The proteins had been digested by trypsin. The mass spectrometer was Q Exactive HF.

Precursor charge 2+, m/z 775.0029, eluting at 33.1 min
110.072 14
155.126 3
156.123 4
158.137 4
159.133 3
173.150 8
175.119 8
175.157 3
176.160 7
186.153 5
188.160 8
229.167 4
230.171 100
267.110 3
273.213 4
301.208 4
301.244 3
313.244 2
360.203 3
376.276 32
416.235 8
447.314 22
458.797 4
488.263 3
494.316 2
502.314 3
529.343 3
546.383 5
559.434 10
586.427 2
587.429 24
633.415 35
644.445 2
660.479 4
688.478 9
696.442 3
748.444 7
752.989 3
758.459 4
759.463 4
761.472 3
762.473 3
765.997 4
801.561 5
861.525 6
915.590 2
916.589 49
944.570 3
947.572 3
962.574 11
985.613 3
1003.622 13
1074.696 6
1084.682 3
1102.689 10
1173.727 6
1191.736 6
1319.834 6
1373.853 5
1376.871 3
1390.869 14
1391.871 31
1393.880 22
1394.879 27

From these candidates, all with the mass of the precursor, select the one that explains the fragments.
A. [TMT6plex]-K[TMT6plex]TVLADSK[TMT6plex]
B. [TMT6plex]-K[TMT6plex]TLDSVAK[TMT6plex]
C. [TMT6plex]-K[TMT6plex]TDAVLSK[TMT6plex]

Choice B, [TMT6plex]-K[TMT6plex]TLDSVAK[TMT6plex].

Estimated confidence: 99%
Peak annotations: 230.171 is whole tag, 916.589 is b4, 633.415 is y4, 376.276 is y1, 587.429 is b1, 447.314 is y2, 1003.622 is b5, 962.574 is y7, 1102.689 is b6, 559.434 is a1, 688.478 is b2, 748.444 is y5, 1173.727 is b7, 861.525 is y6, 1074.696 is a6, 546.383 is y3, 801.561 is b3, 458.797 is b4++, 660.479 is a2, 765.997 is prec-H2O++, 502.314 is b5++, 985.613 is b5-H2O, 944.570 is y7-H2O, 1084.682 is b6-H2O